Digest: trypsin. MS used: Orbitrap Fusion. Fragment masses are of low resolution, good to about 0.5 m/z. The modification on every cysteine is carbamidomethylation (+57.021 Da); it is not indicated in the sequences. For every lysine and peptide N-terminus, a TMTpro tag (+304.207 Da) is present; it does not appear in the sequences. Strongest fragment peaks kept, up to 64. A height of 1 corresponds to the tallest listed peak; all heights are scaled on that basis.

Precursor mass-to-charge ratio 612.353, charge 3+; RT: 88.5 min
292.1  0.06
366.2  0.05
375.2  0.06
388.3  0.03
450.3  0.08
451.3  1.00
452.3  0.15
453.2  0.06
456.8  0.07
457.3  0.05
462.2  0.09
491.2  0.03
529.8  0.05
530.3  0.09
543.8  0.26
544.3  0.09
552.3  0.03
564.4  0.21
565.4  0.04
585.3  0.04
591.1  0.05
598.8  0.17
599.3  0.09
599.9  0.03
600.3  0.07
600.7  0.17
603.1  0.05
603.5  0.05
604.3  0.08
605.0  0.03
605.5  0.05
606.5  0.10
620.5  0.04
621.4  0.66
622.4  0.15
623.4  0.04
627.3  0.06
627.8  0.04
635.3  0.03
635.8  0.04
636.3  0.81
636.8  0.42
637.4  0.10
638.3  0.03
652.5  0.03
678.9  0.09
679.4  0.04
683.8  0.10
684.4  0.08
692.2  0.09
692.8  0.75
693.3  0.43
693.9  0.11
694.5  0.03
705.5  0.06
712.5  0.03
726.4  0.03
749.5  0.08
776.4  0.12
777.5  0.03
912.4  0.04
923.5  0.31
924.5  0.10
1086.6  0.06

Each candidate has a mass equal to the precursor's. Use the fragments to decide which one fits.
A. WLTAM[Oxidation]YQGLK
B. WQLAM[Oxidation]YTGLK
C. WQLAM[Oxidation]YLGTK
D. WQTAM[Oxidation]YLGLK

A.

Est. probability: 99%
Fragment ions:
375.2 y4^2+
451.3 y1
452.3 y1 M+1
456.8 y5^2+
462.2 b5^2+
491.2 b1
530.3 y6^2+
543.8 b6^2+
564.4 y2
565.4 y2 M+1
598.8 b7-18^2+
604.3 b2
606.5 precursor-18^3+
621.4 y3
622.4 y3 M+1
627.3 b8-18^2+
636.3 b8^2+
683.8 b9-18^2+
692.8 b9^2+
705.5 b3
749.5 y4
776.4 b4
777.5 b4 M+1
923.5 b5
924.5 b5 M+1
1086.6 b6